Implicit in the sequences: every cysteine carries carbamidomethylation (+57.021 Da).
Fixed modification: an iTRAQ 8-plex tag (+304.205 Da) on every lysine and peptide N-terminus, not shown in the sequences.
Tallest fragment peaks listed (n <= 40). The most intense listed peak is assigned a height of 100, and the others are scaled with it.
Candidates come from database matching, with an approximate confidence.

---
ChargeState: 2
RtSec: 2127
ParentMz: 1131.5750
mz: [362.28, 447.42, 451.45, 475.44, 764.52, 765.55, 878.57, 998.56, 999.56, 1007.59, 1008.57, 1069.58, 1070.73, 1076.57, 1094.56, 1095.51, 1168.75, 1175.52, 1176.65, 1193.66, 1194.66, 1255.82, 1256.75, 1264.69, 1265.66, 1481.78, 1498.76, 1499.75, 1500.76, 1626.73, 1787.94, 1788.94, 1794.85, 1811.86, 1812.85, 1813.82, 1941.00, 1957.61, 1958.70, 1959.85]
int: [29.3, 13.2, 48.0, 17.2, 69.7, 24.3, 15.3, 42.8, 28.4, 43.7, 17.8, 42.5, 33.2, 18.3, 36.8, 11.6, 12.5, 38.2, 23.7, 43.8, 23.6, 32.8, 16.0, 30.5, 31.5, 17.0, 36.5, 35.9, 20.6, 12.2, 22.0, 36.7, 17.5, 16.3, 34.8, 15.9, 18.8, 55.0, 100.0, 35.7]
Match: GISSDNESVASCNSVK - 99%
PTMs: only the fixed ones
Formula: C78[13C]14H156N26[15N]2O35S
Theoretical neutral mass: 2261.1419 Da
Error: -2.9 ppm
Explained intensity: 65%
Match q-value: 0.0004
Protein: Neuron navigator 2 (Nav2, A0ABK0KW69)
Location: 1276-1291
Fragment annotation: b5 at 764.52, y1 at 451.45, b9 at 1193.66, b7 at 1007.59, y6 at 998.56, y7 at 1069.58, b8 at 1094.56, y11 at 1498.76, y11 13C at 1499.75, y7 13C at 1070.73, y9 at 1255.82, b10 at 1264.69, b1 at 362.28, y6 13C at 999.56, b5 13C at 765.55, b9 13C at 1194.66, y14 at 1787.94, b8-H2O at 1076.57, b7 13C at 1008.57, b15-NH3 at 1794.85, b2 at 475.44, y11-NH3 at 1481.78, b15 at 1811.86, y9 13C at 1256.75, b6 at 878.57, a2 at 447.42, y8 at 1168.75, b8 13C at 1095.51

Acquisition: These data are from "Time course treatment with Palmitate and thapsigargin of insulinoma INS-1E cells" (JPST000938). The sample comes from Rattus rattus. The sample: material: INS-1E insulinoma cells; strain: INS-1E. Digestion: trypsin. Run on LTQ Orbitrap Velos, fragmented with CID. Expect fragment mass errors of up to 0.5 m/z.